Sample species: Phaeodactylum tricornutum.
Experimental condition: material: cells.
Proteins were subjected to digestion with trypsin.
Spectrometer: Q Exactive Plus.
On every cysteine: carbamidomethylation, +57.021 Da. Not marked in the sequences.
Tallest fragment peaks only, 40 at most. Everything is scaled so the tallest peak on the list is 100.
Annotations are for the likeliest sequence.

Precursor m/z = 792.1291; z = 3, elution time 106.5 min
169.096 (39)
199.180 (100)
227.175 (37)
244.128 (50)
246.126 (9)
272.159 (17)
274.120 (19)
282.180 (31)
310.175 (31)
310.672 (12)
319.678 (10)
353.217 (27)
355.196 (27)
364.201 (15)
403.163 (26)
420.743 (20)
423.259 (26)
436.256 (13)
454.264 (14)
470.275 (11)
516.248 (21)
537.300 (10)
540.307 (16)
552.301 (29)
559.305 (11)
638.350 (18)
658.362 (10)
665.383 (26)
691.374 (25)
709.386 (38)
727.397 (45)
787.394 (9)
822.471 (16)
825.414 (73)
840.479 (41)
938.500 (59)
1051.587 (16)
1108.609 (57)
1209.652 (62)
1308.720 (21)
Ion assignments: 310.18 (y2+ +YK); 423.26 (y3+ +L); 552.30 (y4+ +E); 665.38 (y5+ +L); 825.41 (y6+ +C); 938.50 (y7+ +I); 1051.59 (y8+ +L); 1108.61 (y9+ +G); 1209.65 (y10+ +T); 1308.72 (y11+ +V); 227.18 (b2+ +II); 199.18 (a2+); 169.10 (internal-PA); 246.13 (internal-IC-CO); 272.16 (internal-TGL); 274.12 (internal-IC); 282.18 (internal-IPA); 353.22 (internal-PAIA); 403.16 (internal-CLE); 454.26 (internal-PAIAT); 516.25 (internal-ICLE)
Putative peptide: IIPAIATTTALVTGLICLELYK, probability 0.99
Modifications: only the fixed ones
Calculated mass: 2373.3593 Da
Share of listed intensity explained: 65%
Protein match: E1 ubiquitin-activating enzyme (hUba1, B7G3Z1)
Residues: 879-900
Precursor neutral mass: 2373.365 Da
Order not fixed by the main ion series: P3-L11, Y21-K22